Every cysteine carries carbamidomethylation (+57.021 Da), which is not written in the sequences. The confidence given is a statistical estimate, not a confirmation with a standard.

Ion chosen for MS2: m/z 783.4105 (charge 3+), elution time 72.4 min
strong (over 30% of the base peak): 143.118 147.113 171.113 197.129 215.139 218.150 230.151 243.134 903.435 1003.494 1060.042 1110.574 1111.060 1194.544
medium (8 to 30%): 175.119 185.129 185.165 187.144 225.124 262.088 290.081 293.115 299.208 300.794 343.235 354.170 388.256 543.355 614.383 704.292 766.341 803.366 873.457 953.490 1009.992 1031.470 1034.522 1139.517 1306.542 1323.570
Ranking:
  KTITVSQDEGVRPSTTMEGLAK 90%
Mods: none; Share of listed intensity explained: 33%; Observed mass: 2347.210 Da
Fragment annotation: 147.113 is y1 | 218.150 is y2 | 230.151 is b2 | 343.235 is b3 | 388.256 is y4 | 543.355 is b5 | 873.457 is b8 | 903.435 is y17 2+ | 1003.494 is y19 2+ | 1034.522 is y10 | 1060.042 is y20 2+ | 1110.574 is y21 2+

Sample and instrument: Species sampled: Rattus norvegicus. The sample: strain: Sprague-Dawley; material: liver; treatment: disulfiram; dose: 100 mg/kg body weight; medium: standard diet; time: 12 weeks. The protease here was trypsin. The mass spectrometer used was Q Exactive, with HCD as the fragmentation method.